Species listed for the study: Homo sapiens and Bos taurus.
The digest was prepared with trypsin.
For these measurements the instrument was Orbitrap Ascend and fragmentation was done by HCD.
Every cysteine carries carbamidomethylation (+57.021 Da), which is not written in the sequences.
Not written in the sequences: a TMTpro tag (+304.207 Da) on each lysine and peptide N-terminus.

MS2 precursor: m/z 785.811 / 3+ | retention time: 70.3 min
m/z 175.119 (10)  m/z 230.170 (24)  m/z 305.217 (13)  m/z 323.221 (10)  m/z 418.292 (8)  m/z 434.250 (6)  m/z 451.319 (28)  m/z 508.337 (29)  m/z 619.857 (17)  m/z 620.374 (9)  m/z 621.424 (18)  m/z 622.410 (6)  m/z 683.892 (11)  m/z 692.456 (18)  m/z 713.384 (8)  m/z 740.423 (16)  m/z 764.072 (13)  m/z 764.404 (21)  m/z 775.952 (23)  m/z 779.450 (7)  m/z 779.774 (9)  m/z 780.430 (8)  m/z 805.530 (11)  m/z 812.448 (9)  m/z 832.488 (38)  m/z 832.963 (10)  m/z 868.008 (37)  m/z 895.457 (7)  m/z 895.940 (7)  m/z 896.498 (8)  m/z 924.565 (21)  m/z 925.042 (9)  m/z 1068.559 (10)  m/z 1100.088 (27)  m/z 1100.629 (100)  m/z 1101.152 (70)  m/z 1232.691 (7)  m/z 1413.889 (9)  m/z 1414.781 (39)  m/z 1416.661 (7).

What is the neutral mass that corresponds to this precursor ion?
2354.411 Da, where the mass equals 3 times (m/z − 1.00728).

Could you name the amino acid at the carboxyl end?
It is lysine (K).

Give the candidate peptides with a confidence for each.
- EGSLKDQLALAIGK (prob. 0.99)

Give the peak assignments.
832.49 [b10 2+], 868.01 [b11 2+], 508.34 [y2], 451.32 [y1], 775.95 [b9 2+], 924.57 [b12 2+], 692.46 [y4], 621.42 [y3], 619.86 [b6 2+], 740.42 [b8 2+], 683.89 [b7 2+], 805.53 [y5], 434.25 [b1]

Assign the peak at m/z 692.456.
The peak at m/z 692.456 is y4: the last 4 residues (AIGK), charge 1+.

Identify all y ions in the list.
y1, y2, y3, y4 and y5.